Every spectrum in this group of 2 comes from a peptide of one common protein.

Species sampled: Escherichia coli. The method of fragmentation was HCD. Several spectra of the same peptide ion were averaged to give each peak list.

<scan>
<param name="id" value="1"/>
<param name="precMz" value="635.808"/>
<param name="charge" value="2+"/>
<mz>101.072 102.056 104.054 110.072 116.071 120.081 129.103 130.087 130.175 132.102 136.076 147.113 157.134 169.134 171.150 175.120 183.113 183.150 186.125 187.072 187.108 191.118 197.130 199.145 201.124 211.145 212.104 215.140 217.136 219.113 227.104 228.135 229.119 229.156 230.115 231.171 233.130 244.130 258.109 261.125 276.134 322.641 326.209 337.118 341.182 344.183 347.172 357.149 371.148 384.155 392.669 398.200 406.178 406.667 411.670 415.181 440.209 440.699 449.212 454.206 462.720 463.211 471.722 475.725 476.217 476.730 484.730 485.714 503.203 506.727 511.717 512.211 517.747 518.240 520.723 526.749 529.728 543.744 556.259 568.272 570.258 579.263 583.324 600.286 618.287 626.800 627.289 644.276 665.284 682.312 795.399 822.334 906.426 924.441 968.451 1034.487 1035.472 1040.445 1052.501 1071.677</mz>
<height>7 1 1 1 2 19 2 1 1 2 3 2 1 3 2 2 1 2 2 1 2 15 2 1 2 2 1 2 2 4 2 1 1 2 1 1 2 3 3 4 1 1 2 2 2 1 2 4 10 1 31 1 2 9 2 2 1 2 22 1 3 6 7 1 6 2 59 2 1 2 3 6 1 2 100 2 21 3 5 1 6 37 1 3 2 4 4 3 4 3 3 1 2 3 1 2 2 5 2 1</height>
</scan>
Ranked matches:
  AFQELNAIDVL and a potassium ion in place of a proton (+37.956 Da), position not fixed by the fragments - 0.99
Ion assignments: 132.102 -> y1, 231.171 -> y2, 384.155 -> y3, 568.272 -> y5, 682.312 -> y6, 795.399 -> y7, 924.441 -> y8, 1052.501 -> y9, 219.113 -> b2, 347.172 -> b3, 476.217 -> b4, 1040.445 -> b9, 665.284 -> y6-NH3, 906.426 -> y8-H2O, 1034.487 -> y9-H2O, 1035.472 -> y9-NH3, 191.118 -> a2, 626.800 -> precursor-H2O++, 627.289 -> precursor-NH3++, 101.072 -> immonium Q, 102.056 -> immonium E, 120.081 -> immonium F

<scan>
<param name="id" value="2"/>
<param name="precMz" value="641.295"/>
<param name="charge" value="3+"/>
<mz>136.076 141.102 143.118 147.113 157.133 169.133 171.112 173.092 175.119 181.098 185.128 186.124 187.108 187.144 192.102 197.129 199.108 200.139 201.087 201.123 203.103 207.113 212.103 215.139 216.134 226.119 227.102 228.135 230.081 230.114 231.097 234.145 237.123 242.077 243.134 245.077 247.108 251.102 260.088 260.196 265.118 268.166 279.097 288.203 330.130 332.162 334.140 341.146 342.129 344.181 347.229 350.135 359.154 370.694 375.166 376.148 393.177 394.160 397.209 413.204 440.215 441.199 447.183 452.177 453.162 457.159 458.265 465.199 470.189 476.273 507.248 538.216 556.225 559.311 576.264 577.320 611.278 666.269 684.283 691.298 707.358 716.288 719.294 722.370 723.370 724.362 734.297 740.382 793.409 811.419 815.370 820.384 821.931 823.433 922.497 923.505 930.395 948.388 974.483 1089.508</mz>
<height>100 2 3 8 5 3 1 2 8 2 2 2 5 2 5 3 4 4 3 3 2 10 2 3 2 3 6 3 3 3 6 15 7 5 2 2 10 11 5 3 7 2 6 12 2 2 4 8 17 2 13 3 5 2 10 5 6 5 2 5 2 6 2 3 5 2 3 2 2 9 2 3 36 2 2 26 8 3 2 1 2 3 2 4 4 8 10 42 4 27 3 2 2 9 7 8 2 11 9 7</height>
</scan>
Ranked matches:
  YTQPEDVDYAYTELSK - 0.99
Ion assignments: 147.113 -> y1, 234.145 -> y2, 347.229 -> y3, 476.273 -> y4, 577.320 -> y5, 740.382 -> y6, 370.694 -> y6++, 811.419 -> y7, 974.483 -> y8, 1089.508 -> y9, 265.118 -> b2, 393.177 -> b3, 734.297 -> b6, 948.388 -> b8, 216.134 -> y2-H2O, 458.265 -> y4-H2O, 559.311 -> y5-H2O, 722.370 -> y6-H2O, 793.409 -> y7-H2O, 397.209 -> y7-H2O++, 820.384 -> y14-H2O++, 247.108 -> b2-H2O, 375.166 -> b3-H2O, 376.148 -> b3-NH3, 716.288 -> b6-H2O, 237.123 -> a2, 199.108 -> PE-CO internal, 201.123 -> LS internal, 203.103 -> TE-CO internal, 212.103 -> TQ-H2O internal, 215.139 -> EL-CO internal, 226.119 -> QP internal, 227.102 -> PE internal, 230.114 -> TQ internal, 231.097 -> TE internal, 243.134 -> EL internal, 245.077 -> ED internal, 251.102 -> DY-CO internal, 279.097 -> DY internal, 330.130 -> DVD internal, 342.129 -> PED internal, 344.181 -> TEL internal, 350.135 -> DYA internal, 394.160 -> YTE internal, 441.199 -> PEDV internal, 465.199 -> AYTE internal, 470.189 -> QPED internal, 507.248 -> YTEL internal, 556.225 -> PEDVD internal, 719.294 -> PEDVDY internal, 136.076 -> immonium Y

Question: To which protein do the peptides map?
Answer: Fructose-bisphosphate aldolase class 2 (fbaA, P0AB71).

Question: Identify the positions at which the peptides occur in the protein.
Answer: YTQPEDVDYAYTELSK (197-212), AFQELNAIDVL (349-359).

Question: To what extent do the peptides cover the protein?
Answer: The coverage comes to 27 of 359 residues, or 8%.